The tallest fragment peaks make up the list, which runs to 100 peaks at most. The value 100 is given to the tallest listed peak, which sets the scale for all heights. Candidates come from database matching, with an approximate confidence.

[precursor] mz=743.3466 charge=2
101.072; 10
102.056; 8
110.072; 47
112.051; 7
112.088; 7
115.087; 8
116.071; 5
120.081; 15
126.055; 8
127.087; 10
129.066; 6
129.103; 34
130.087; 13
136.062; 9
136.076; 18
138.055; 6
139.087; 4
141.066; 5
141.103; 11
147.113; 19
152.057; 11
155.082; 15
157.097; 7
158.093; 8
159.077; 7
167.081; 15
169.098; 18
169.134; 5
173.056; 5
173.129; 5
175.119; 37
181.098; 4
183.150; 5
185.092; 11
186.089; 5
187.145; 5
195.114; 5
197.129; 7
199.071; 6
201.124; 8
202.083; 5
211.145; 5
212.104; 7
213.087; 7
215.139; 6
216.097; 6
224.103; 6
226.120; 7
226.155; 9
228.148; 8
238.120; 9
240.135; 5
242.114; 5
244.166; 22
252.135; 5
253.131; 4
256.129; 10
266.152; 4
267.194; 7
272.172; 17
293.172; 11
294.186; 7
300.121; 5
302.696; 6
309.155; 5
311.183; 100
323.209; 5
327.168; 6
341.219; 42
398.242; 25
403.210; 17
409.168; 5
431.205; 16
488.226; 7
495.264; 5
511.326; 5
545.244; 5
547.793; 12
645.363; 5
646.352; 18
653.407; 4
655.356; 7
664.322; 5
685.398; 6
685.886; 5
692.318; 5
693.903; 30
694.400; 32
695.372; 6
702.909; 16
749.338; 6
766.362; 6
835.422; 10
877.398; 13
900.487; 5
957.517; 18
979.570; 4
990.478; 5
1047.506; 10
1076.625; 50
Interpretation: [Gln->pyro-Glu]-QS[Phospho]IHGGFGQLGPPK (prob. 99%)
Modifications: cyclisation to pyroglutamate on the N-terminus and phosphorylation on S2
Backbone bonds with an ion: 8 of 13
Protein match: MHD domain-containing protein (NCU04427, Q7RZ47)
Neutral mass: 1484.679 Da
Residues the ladder does not order: Q1-I3, G6-Q9
Assignments: 147.113 y1, 244.166 y2, 341.219 y3, 398.242 y4, 511.326 y5, 900.487 y9, 957.517 y10, 547.793 y11++, 129.103 y1-H2O, 130.087 y1-NH3, 226.155 y2-H2O, 323.209 y3-H2O, 431.205 b4-H3PO4, 488.226 b5-H3PO4, 545.244 b6-H3PO4, 692.318 b7-H3PO4, 749.338 b8-H3PO4, 877.398 b9-H3PO4, 990.478 b10-H3PO4, 1047.506 b11-H3PO4, 252.135 internal GPP, 101.072 Imm-Q, 110.072 Imm-H, 120.081 Imm-F

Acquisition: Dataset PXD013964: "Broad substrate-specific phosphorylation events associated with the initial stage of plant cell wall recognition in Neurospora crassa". Organism(s): Neurospora crassa. Conditions of this sample: strain: FGSC 2489; genotype: wild type; medium: Vogel's salts, pre-grown on 2% sucrose; treatment: glucomannodextrins; dose: 2 mM; time: 2 minute; extract: IMAC phosphopeptide enrichment. Protease used: trypsin. Instrument used: Q Exactive.